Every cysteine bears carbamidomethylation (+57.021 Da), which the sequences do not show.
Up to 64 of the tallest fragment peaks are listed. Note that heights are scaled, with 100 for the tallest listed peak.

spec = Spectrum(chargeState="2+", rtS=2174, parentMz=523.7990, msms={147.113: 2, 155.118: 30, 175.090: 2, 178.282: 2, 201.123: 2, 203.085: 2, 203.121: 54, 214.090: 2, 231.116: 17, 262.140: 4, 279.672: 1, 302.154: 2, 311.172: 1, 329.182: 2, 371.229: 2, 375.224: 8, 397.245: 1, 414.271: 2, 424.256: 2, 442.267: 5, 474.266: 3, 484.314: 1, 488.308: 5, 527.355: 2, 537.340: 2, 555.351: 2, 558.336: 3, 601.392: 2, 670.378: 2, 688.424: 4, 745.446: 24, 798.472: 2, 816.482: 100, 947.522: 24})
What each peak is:
147.113,y1+
262.140,y2+
375.224,y3+
488.308,y4+
601.392,y5+
688.424,y6+
745.446,y7+
816.482,y8+
947.522,y9+
474.266,y9++
231.116,b2+
302.154,b3+
798.472,y8-H2O+
203.121,a2+
175.090,int. MA-CO
201.123,int. SL
203.085,int. MA
329.182,int. AGSL
371.229,int. GSLL
Suggested sequence: VMAGSLLLDK
Confidence in the match: 0.99
Competing matches: none found
Modified residues: none | Elemental formula: C46H83N11O14S | Monoisotopic mass: 1045.5842 Da | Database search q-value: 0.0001 | Observed mass: 1045.583 Da | Order not fixed by the main ion series: none

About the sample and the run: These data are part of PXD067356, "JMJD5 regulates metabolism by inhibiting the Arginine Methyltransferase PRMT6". Species listed for the study: Homo sapiens and Mus musculus. Recorded for this sample: genotype: JMJD5 wild type. Digestion enzyme: trypsin. Instrument: Orbitrap Fusion Lumos, HCD.